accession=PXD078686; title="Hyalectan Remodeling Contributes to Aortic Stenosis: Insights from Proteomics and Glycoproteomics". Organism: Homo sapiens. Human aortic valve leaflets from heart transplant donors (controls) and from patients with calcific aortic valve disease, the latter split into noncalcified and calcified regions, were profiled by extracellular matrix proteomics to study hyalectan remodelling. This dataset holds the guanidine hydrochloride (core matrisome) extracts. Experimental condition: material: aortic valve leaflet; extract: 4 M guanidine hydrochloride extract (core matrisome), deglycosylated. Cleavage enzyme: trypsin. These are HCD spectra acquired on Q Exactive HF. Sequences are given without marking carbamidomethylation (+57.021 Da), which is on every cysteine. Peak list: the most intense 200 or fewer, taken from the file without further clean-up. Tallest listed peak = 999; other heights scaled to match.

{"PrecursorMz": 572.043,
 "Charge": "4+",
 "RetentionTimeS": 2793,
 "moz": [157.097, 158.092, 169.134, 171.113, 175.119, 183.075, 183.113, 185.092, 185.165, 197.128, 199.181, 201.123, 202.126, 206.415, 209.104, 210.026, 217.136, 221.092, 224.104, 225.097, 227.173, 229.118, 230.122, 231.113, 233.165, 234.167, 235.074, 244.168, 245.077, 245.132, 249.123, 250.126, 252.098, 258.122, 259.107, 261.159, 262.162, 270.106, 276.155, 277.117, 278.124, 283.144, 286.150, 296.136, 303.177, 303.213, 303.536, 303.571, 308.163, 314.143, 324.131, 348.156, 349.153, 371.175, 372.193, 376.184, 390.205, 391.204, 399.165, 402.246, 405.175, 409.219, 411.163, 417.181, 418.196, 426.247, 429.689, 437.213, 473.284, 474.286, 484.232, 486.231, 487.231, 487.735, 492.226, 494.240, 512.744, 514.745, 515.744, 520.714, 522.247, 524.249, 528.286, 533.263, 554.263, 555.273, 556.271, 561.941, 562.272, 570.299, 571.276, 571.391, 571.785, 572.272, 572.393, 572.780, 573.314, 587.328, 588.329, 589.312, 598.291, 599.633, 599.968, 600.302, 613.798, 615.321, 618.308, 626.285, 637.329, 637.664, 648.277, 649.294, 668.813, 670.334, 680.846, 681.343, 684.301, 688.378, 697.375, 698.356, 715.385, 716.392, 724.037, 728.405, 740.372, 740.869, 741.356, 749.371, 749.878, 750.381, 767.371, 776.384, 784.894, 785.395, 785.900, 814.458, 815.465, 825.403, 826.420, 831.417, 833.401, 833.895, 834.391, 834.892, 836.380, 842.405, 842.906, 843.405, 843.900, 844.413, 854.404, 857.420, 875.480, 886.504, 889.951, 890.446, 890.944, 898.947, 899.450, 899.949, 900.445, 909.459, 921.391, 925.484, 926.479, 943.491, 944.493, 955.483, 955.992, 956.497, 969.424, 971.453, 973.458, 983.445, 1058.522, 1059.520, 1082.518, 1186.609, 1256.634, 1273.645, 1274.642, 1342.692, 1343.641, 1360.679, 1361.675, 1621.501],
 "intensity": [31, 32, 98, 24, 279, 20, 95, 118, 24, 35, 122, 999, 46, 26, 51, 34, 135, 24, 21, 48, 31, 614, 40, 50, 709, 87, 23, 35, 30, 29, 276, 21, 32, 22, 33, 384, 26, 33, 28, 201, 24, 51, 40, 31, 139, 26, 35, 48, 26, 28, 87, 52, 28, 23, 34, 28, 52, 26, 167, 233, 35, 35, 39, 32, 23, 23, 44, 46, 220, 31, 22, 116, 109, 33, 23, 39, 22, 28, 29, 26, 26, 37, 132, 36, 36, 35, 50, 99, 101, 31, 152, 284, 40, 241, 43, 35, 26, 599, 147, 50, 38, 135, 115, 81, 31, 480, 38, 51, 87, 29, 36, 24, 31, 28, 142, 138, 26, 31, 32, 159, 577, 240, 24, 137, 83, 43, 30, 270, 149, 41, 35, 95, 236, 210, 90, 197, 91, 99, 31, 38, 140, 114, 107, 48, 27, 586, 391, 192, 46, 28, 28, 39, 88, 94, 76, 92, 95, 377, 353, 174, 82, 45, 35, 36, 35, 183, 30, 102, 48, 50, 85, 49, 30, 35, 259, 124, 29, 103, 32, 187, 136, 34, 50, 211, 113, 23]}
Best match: VEFLLN(+0.98)AHSSKDEVQNAVQR
Chance of being right: 0.99
Calculated monoisotopic mass: 2284.1448 Da | Share of listed intensity explained: 73% | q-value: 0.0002 | Organism: Homo sapiens | Residues whose order the peaks leave open: V1-E2
Peak assignments: a2 (201.123); FL-CO internal (233.165); b2 (229.118); y5 (587.328); y15(2+) (842.405); y6 (715.385); y15(2+) isotope (842.906); FL internal (261.159); y16(2+) (898.947); y16(2+) isotope (899.450); y1 (175.119); EF-CO internal (249.123); y13(2+) (749.371); y9 (1058.522); y6 isotope (716.392); y14(2+) (784.894); y3 (402.246); y4 (473.284); y12 (1360.679); y14(2+) isotope (785.395); EF internal (277.117); y7 (814.458); y15(2+) 2nd isotope (843.405); y11 (1273.645); y8 (943.491); y16(2+) 2nd isotope (899.949); y6-NH3 (698.356); y13(2+) isotope (749.878); y5 isotope (588.329); y12(2+) (680.846); y15-H2O(2+) (833.401); y2 (303.177); y12(2+) isotope (681.343); y11 isotope (1274.642); y16(3+) (599.633); y9 isotope (1059.520); LL-CO internal (199.181); y16(3+) isotope (599.968); y15-H2O(2+) isotope (833.895); y12 isotope (1361.675); y15-H2O(2+) 2nd isotope (834.391); y10 (1186.609); y17(2+) (955.483); y15(3+) isotope (562.272); y15(3+) (561.941); y14-NH3(2+) (776.384); y16-NH3(2+) isotope (890.944); y16-NH3(2+) (890.446); y7 isotope (815.465); y14(2+) 2nd isotope (785.900); N(+0.98)AH internal (324.131); y11(2+) (637.329); FL-CO internal isotope (234.167); y13-H2O(2+) (740.372); y16(2+) 3rd isotope (900.445); y16(3+) 2nd isotope (600.302); y16-H2O(2+) (889.951); EFL internal (390.205); AH internal (209.104); y17(2+) 2nd isotope (956.497); y12-NH3 (1343.641); y15-H2O(2+) 3rd isotope (834.892); y17(2+) isotope (955.992); HS internal (225.097); LN(+0.98)AH internal (437.213); a2 isotope (202.126); y15(2+) 3rd isotope (843.900); y13-H2O(2+) isotope (740.869); y13(2+) 2nd isotope (750.381); b2 isotope (230.122); y2-NH3 (286.150); N(+0.98)AHS internal (411.163); b8 (925.484); b8 isotope (926.479); EFL-H2O internal (372.193); EF-H2O internal (259.107); y1-NH3 (158.092); y11-NH3 (1256.634); AHS internal (296.136); y4 isotope (474.286); y5-NH3 (570.299); LL internal (227.173); DE internal (245.077); y8 isotope (944.493); b10-NH3 (1082.518); QNA internal (314.143); b3 (376.184); FL internal isotope (262.162); AHS-H2O internal (278.124); AV internal (171.113); SSKD internal (418.196); EF-CO internal isotope (250.126)